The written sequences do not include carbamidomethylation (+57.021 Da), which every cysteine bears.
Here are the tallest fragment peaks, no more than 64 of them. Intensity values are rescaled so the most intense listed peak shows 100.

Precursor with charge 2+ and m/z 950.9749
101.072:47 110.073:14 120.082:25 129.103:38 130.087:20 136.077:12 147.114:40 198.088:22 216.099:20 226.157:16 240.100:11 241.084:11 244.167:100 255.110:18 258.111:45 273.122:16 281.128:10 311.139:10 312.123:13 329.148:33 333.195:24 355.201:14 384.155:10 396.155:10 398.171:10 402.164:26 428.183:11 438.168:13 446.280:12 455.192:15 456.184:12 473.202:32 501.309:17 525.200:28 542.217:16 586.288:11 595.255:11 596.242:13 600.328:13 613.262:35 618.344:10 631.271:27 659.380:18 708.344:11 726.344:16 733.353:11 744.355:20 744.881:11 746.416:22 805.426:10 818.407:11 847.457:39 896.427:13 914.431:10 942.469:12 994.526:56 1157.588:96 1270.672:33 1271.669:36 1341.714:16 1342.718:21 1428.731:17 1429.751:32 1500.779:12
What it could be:
  GSQEASAIYFTSGTSGLPK (high)
Chemical formula: C83H129N21O30; Calculated monoisotopic mass: 1899.9214 Da; Bond coverage: 13 of 18; Order taken from the database: G1-Q3, G13-T14, S15-L17
Peak labels:
101.072 47 imm Q
110.073 14 unknown
120.082 25 imm F
129.103 38 y1-H2O
130.087 20 y1-NH3
136.077 12 imm Y
147.114 40 y1
198.088 22 internal-SQ-H2O
216.099 20 internal-SQ
226.157 16 y2-H2O
240.100 11 internal-QE-H2O
241.084 11 unknown
244.167 100 y2
255.110 18 b3-H2O
258.111 45 internal-QE
273.122 16 b3
281.128 10 unknown
311.139 10 internal-YF
312.123 13 unknown
329.148 33 internal-QEA
333.195 24 unknown
355.201 14 internal-SGLP
384.155 10 b4-H2O
396.155 10 unknown
398.171 10 unknown
402.164 26 b4
428.183 11 unknown
438.168 13 unknown
446.280 12 unknown
455.192 15 b5-H2O
456.184 12 unknown
473.202 32 b5
501.309 17 y5
525.200 28 unknown
542.217 16 unknown
586.288 11 unknown
595.255 11 unknown
596.242 13 unknown
600.328 13 unknown
613.262 35 b7-H2O
618.344 10 unknown
631.271 27 b7
659.380 18 y7
708.344 11 unknown
726.344 16 b8-H2O
733.353 11 unknown
744.355 20 b8
744.881 11 unknown
746.416 22 y8
805.426 10 unknown
818.407 11 unknown
847.457 39 y9
896.427 13 unknown
914.431 10 unknown
942.469 12 precursor-NH3^2
994.526 56 y10
1157.588 96 y11
1270.672 33 y12
1271.669 36 y12+i
1341.714 16 y13
1342.718 21 y13+i
1428.731 17 y14
1429.751 32 unknown
1500.779 12 unknown

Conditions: The sample was sourced from Homo sapiens. Experimental condition: method: Q Exactive, LC-MS/MS. MS2 fragmentation method: HCD.